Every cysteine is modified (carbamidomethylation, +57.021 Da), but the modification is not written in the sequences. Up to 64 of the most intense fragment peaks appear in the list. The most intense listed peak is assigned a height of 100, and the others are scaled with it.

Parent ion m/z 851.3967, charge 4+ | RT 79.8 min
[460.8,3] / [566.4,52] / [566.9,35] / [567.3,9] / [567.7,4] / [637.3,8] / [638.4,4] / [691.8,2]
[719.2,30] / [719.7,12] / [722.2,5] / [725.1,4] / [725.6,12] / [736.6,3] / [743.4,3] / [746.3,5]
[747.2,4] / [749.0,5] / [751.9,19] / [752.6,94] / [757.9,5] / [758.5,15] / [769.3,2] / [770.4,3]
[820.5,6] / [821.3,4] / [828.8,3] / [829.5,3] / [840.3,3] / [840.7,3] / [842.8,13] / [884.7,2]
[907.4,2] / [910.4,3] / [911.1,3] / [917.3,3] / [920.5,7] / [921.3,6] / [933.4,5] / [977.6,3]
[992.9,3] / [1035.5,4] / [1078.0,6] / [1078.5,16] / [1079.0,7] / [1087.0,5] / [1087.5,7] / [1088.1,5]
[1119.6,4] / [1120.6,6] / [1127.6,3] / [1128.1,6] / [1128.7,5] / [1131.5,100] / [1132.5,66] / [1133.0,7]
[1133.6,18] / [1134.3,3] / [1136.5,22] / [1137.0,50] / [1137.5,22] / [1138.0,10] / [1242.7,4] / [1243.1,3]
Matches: {"TIFHSHFPNNNYGNGIEETVPGGPSVACSTAK": "90%"}
PTMs: only the fixed ones
Theoretical neutral mass: 3401.5735 Da
Error: -4.6 ppm
Share of listed intensity explained: 36%
Bonds covered: 6 of 31
Organism: Prymnesium parvum
Measured neutral mass: 3401.558 Da
Peak identities:
[460.8,3] (n/a) / [566.4,52] (y5) / [566.9,35] (n/a) / [567.3,9] (n/a) / [567.7,4] (n/a) / [637.3,8] (y6) / [638.4,4] (y6 isotope) / [691.8,2] (n/a)
[719.2,30] (n/a) / [719.7,12] (n/a) / [722.2,5] (n/a) / [725.1,4] (n/a) / [725.6,12] (n/a) / [736.6,3] (n/a) / [743.4,3] (n/a) / [746.3,5] (n/a)
[747.2,4] (n/a) / [749.0,5] (n/a) / [751.9,19] (n/a) / [752.6,94] (n/a) / [757.9,5] (n/a) / [758.5,15] (n/a) / [769.3,2] (n/a) / [770.4,3] (n/a)
[820.5,6] (n/a) / [821.3,4] (n/a) / [828.8,3] (n/a) / [829.5,3] (n/a) / [840.3,3] (n/a) / [840.7,3] (n/a) / [842.8,13] (n/a) / [884.7,2] (n/a)
[907.4,2] (n/a) / [910.4,3] (n/a) / [911.1,3] (n/a) / [917.3,3] (n/a) / [920.5,7] (y9) / [921.3,6] (n/a) / [933.4,5] (n/a) / [977.6,3] (y10)
[992.9,3] (n/a) / [1035.5,4] (n/a) / [1078.0,6] (n/a) / [1078.5,16] (b19-17^2+ or b19-18^2+) / [1079.0,7] (n/a) / [1087.0,5] (b19^2+) / [1087.5,7] (n/a) / [1088.1,5] (n/a)
[1119.6,4] (n/a) / [1120.6,6] (n/a) / [1127.6,3] (n/a) / [1128.1,6] (n/a) / [1128.7,5] (n/a) / [1131.5,100] (y12) / [1132.5,66] (y12 isotope) / [1133.0,7] (n/a)
[1133.6,18] (n/a) / [1134.3,3] (n/a) / [1136.5,22] (b20^2+) / [1137.0,50] (n/a) / [1137.5,22] (n/a) / [1138.0,10] (n/a) / [1242.7,4] (n/a) / [1243.1,3] (n/a)

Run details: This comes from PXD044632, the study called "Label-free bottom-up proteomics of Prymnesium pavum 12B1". Derived from Prymnesium parvum. Conditions of this sample: strain: 12B1; material: lyophilized cell pellet; extract: tryptic peptides (urea/SDS lysate). Proteolytic enzyme: trypsin. The measurements used Orbitrap Fusion as the mass spectrometer and CID for fragmentation. Expect fragment mass errors of up to 0.5 m/z.